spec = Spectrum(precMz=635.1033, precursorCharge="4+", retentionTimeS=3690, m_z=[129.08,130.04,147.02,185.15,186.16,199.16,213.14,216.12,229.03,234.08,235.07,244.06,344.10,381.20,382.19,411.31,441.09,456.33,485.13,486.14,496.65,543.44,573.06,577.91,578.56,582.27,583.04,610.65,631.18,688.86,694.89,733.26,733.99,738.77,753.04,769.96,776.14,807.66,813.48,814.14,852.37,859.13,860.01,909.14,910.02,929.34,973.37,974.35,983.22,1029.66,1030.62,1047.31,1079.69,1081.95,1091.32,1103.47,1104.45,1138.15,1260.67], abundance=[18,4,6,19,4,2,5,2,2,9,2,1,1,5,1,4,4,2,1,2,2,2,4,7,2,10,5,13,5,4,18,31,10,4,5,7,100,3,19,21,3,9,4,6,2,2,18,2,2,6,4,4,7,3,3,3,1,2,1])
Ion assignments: 147.02 is y1; 234.08 is y2; 381.20 is y3; 411.31 is y7^2; 582.27 is y11^2; 694.89 is y19^3; 733.26 is y20^3; 776.14 is y21^3; 813.48 is y22^3; 213.14 is b2; 456.33 is b4; 859.13 is b16^2; 129.08 is y1-H2O; 216.12 is y2-H2O; 185.15 is a2; 382.19 is y3 13C
Best candidate: VLKDLPRIEGRPGATLPPMDFSK (99%)
Elemental formula: C114H189N31O32S; Theoretical neutral mass: 2536.3836 Da; Matched intensity: 57%; Cleavages seen: 9 of 22; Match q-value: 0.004; Protein's organism: Xenopus laevis; Observed mass: 2536.384 Da; Order not fixed by the main ion series: L5-P12, G13-L16, P17-D20

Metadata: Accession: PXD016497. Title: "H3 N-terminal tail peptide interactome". organism=Xenopus laevis. Conditions of this sample: material: egg extract; extract: biotinylated H3.3 N-terminal tail peptide pull-down, streptavidin beads. Protein digestion was performed with trypsin. Fragmentation: HCD; instrument: Orbitrap Fusion. Fragment tolerance: 0.5 m/z.